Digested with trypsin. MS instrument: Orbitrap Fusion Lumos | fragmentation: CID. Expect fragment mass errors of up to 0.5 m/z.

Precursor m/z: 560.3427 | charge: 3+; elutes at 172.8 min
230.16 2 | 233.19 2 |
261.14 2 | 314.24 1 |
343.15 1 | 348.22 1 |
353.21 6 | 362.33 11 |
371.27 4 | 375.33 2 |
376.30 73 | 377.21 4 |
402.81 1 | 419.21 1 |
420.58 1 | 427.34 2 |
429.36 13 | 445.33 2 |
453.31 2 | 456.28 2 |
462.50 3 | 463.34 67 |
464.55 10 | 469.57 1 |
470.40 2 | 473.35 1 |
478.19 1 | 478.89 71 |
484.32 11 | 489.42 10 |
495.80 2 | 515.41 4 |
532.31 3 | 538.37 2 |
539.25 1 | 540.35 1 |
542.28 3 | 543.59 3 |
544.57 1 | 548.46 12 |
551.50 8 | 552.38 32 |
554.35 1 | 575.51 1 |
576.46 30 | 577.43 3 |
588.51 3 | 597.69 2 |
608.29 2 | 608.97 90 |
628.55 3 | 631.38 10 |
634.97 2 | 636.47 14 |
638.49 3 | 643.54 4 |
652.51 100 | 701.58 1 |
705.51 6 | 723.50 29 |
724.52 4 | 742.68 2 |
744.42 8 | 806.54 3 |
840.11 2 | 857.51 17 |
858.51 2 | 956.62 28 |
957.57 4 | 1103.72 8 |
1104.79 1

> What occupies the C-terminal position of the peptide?
Lysine, symbol K.

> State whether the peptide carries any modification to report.
Yes. Modification(s): a TMT 6/10/11-plex tag on the N-terminus and a TMT 6/10/11-plex tag on K11.

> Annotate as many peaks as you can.
b10++ 652.51; b9++ 608.97; y1 376.30; b7++ 478.89; y2 463.34; b8++ 552.38; y3 576.46; y4 723.50; b7 956.62; b6 857.51; b6++ 429.36; y4++ 362.33; b8 1103.72; y4-H2O 705.51; b10-H2O++ 643.54; b7 M+1 957.57; y1 M+1 377.21; b3 515.41; y3 M+1 577.43; b4 628.55; b6 M+1 858.51; b8 M+1 1104.79

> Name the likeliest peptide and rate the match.
(+229.16)-SVVLNDVFLSK(+229.16), high

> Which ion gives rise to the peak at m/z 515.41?
Peak m/z 515.41 -> b3: the first 3 residues (SVV), charge 1+.

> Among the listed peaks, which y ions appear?
y1, y2, y3 and y4.

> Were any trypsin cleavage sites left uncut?
No missed sites.